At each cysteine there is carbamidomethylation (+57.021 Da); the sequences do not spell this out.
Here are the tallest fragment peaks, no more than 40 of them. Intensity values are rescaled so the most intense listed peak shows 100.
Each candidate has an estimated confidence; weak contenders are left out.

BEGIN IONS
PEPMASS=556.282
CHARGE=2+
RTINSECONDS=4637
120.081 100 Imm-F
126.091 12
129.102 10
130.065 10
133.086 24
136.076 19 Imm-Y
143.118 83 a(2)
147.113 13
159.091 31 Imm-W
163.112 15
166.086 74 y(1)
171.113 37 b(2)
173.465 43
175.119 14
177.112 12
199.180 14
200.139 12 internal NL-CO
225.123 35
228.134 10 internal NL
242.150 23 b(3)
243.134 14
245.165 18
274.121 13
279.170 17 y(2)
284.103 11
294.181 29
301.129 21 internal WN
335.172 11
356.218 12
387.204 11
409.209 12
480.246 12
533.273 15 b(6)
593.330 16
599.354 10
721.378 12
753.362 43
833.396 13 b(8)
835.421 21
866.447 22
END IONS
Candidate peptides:
* AVAAGYWNLF	confident
Mods: none
Calculated monoisotopic mass: 1110.5498 Da
Share of listed intensity explained: 49%
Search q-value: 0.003
Precursor neutral mass: 1110.549 Da
Specificity: one end was not made by the enzyme
Order not shown by the fragments: A1-V2, A4-Y6, W7-N8

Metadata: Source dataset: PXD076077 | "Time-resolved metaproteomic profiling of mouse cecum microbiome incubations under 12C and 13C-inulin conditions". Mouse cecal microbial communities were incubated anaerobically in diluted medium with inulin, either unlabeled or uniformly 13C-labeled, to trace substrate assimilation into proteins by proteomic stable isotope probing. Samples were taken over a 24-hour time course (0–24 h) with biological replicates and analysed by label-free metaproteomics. Proteolysis: trypsin. These are HCD spectra acquired on Orbitrap Fusion.